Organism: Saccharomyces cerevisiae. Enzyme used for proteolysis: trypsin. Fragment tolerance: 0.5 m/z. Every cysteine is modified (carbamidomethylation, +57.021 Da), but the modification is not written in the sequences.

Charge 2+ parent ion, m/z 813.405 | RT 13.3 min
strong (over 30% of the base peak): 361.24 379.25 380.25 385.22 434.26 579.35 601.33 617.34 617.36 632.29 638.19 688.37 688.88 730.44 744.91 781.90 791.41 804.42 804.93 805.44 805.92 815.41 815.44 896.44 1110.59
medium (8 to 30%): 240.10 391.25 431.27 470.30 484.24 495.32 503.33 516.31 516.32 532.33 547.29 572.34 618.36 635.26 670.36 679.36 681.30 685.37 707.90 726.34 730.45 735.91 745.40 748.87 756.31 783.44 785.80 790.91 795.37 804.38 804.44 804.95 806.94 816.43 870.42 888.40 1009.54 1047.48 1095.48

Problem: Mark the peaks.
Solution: 361.24: b3-H2O; 688.37: y11²⁺; 617.34: b5; 730.44: b6; 804.42: precursor-H2O²⁺; 744.91: y12²⁺; 896.44: y7; 379.25: b3; 1110.59: y9; 618.36: y5; 1009.54: y8; 503.33: y4; 516.31: b4; 726.34: b12²⁺

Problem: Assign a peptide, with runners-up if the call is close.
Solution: HIQHTIYDDLTNR [99%]

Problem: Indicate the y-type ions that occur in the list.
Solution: y4, y5, y7, y8, y9, y11 and y12.

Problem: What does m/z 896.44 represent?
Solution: At m/z 896.44: y7, corresponding to the last 7 residues (YDDLTNR), charge 1+.